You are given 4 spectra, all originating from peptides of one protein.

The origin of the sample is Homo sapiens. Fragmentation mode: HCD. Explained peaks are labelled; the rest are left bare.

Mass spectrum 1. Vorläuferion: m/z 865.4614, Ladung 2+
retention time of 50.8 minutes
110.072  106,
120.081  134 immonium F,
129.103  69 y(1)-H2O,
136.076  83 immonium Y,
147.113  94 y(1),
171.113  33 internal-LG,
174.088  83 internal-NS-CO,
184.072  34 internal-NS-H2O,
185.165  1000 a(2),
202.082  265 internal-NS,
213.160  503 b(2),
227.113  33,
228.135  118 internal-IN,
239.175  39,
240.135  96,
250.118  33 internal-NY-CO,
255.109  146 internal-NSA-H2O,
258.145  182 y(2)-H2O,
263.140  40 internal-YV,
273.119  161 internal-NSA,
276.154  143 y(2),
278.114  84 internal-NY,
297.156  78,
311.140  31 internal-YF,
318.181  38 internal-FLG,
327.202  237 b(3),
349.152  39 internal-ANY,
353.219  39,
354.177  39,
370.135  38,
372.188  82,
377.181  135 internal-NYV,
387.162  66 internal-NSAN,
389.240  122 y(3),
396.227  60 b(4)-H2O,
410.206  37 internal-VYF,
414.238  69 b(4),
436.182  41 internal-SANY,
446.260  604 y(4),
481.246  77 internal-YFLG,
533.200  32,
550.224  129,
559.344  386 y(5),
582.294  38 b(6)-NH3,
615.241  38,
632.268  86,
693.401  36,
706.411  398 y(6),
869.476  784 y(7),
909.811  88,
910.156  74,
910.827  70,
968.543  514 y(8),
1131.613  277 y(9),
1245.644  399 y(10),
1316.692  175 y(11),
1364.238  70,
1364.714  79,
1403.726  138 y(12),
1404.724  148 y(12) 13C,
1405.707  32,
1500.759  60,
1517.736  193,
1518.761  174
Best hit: VINSANYVYFLGLEK
Probability correct: 99%
Not ruled out: none found

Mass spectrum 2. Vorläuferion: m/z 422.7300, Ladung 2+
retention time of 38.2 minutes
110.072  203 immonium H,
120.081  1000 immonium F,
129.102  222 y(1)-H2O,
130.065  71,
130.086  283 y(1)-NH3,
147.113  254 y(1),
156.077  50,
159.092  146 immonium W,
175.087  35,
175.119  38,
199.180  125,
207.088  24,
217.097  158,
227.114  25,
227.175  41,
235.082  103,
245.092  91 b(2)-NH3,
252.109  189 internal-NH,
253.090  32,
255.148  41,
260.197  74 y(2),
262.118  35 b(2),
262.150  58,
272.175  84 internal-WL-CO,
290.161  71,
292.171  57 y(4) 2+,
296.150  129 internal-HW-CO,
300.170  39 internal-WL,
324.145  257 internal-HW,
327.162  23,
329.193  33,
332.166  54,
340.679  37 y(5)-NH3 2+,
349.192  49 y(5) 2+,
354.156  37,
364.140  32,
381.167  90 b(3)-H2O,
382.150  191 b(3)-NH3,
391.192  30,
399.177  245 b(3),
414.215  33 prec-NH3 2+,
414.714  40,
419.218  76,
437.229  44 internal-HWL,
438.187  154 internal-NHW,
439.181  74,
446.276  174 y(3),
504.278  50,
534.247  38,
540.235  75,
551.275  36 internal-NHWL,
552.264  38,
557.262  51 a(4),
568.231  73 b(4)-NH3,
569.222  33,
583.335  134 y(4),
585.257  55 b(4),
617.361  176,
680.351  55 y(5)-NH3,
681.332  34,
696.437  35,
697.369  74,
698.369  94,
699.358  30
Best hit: FNHWLK
Probability correct: 90%
Not ruled out: none found

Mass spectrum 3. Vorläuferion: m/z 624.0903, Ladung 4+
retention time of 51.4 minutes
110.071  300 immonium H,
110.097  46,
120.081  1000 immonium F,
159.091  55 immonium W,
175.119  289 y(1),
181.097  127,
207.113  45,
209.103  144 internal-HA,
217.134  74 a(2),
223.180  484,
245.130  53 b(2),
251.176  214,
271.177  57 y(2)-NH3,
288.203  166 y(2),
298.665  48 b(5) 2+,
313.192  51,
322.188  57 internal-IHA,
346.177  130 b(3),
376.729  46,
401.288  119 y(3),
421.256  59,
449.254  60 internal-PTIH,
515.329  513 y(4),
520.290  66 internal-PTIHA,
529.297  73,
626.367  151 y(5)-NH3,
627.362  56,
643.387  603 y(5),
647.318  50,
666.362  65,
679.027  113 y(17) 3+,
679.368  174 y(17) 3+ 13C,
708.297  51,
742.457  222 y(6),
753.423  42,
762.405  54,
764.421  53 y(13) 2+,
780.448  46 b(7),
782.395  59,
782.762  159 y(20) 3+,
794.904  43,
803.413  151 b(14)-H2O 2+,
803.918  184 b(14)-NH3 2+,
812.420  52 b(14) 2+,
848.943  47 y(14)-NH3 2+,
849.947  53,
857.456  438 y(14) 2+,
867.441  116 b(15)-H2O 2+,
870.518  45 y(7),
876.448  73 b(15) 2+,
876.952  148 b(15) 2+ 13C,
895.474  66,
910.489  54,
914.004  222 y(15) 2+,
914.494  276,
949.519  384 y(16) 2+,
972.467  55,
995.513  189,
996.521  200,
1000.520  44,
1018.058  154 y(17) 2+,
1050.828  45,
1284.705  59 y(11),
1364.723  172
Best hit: FPTIHAIWSRPESTQVQNILR
Probability correct: 99%
Not ruled out: none found

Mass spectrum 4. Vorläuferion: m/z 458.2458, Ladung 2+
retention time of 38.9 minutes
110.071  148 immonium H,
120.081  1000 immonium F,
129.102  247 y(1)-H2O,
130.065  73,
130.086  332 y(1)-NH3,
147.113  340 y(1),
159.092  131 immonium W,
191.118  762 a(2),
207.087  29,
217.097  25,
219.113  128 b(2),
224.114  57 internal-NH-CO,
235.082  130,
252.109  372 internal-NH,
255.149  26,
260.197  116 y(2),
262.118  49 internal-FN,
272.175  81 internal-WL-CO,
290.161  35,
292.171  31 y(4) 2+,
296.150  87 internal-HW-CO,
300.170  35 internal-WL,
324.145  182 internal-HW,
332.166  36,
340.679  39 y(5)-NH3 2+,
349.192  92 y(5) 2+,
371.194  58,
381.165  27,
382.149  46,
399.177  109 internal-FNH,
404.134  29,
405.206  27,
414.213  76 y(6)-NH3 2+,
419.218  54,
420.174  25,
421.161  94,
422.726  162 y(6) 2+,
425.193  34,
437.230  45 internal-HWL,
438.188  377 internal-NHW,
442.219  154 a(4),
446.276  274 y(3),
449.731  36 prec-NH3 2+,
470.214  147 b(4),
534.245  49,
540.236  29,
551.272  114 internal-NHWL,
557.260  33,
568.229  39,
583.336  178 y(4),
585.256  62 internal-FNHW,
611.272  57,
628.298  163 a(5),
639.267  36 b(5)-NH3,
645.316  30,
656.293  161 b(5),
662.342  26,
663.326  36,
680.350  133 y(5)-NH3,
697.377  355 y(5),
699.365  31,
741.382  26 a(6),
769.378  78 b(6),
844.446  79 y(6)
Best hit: AFNHWLK
Probability correct: 99%
Not ruled out: none found

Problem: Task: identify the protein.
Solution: Geranylgeranyl pyrophosphate synthase (GGPS1, O95749).

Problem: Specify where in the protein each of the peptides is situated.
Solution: AFNHWLK (34-40), FNHWLK (35-40), VINSANYVYFLGLEK (88-102), FPTIHAIWSRPESTQVQNILR (215-235).

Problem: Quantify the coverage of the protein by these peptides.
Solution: 14% of the sequence (43 out of 300 residues).